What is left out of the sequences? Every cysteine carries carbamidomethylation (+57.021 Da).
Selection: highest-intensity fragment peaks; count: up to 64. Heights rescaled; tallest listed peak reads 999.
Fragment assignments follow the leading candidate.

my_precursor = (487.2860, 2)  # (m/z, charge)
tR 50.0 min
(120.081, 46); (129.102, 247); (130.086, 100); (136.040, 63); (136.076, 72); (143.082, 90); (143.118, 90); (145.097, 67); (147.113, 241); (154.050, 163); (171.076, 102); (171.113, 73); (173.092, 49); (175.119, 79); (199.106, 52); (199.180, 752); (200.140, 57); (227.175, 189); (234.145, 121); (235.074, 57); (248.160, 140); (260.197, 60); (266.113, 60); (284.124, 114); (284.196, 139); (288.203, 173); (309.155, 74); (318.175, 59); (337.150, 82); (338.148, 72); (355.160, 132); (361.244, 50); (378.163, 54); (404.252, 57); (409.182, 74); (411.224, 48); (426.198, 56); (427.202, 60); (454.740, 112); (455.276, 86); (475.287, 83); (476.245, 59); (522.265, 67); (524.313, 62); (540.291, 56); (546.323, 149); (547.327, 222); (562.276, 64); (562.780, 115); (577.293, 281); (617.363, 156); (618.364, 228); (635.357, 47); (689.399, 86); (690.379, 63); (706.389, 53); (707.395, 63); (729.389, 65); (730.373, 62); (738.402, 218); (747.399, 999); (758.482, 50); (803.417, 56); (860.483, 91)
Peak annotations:
mz,ion
129.102,y1-H2O
130.086,y1-NH3
147.113,y1
199.180,a2
227.175,b2
284.196,b3
318.175,y3
476.245,y5
577.293,y6
690.379,y7
729.389,y8-H2O
730.373,y8-NH3
747.399,y8
860.483,y9
Candidate: LIGITGTNGK, fairly confident, 95%
Modified residues: none | Calculated mass: 972.5604 Da | Precursor error: -3.0 ppm | Order not fixed by the main ion series: G6-T7, N8-G9
Probable second peptide in the scan: EAHAIIAIPEDNKHDLR/4 at m/z 486.26, with y1 175.119, y2 288.203, b3 338.148, b4 409.182, b5 522.265, y4 540.291, b7 706.389

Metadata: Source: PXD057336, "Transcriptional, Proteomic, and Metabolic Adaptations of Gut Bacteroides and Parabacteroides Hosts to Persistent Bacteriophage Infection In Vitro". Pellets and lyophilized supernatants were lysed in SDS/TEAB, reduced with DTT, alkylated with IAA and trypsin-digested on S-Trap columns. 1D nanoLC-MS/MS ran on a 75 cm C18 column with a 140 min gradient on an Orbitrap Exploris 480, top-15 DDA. The enzyme used for digestion was trypsin. The peptide ions were fragmented by HCD; the mass spectrometer was Orbitrap Exploris 480.